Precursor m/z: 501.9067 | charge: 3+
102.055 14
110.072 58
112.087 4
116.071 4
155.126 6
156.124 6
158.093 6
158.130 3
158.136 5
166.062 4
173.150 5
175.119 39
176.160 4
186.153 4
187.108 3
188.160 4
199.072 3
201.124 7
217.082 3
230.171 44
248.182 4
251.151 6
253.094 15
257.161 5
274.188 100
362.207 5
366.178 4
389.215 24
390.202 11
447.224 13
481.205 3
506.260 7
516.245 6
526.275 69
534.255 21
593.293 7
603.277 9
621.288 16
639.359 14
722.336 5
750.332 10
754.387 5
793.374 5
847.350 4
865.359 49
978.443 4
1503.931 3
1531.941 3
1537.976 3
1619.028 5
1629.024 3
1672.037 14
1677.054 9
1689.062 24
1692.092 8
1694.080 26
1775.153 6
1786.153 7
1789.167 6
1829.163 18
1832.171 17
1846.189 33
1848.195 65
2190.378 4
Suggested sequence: (+229.16)-C(+57.02)GSSEDLHDVR
Reliability: 99%
Alternatives: none
Modifications: a TMT 6/10/11-plex tag on the N-terminus and carbamidomethylation on C1 | Molecular formula: C57[13C]4H99N18[15N]O23S | Error: -0.2 ppm | Explained intensity: 65% | Bonds covered: 10 of 10 | Measured neutral mass: 1502.698 Da | Stretches of unproven order: none
Assigned peaks:
y1: 175.119
y2: 274.188
y3: 389.215
y4: 526.275
y5: 639.359
y6: 754.387
b1: 390.202
b2: 447.224
b3: 534.255
b4: 621.288
b5: 750.332
b6: 865.359
b7: 978.443
y1-NH3: 158.093
y2-NH3: 257.161
b3-H2O: 516.245
b4-H2O: 603.277
b6-H2O: 847.350
a1: 362.207
a3: 506.260
a4: 593.293
a5: 722.336
int. SE-H2O: 199.072
int. SE: 217.082
int. LH: 251.151
int. HD: 253.094
int. DLH: 366.178
int. DLHD: 481.205
E immonium: 102.055
H immonium: 110.072
R-NH3 immonium: 112.087
tag ion: 230.171

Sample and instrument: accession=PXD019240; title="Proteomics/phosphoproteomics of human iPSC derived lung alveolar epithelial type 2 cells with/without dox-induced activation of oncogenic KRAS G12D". Organism(s): Homo sapiens. Conditions of this sample: strain: iPSC line with NKX2-1 GFP and SFTPC tdTomato reporters; material: iPSC-derived alveolar epithelial type 2 cells; genotype: doxycycline-inducible KRAS G12D in AAVS1; extract: whole proteome; tmt mix: doxycycline vs vehicle. For digestion, trypsin was used. The data come from Q Exactive HF-X. The software merged each recognised isotope cluster into one peak at charge 1.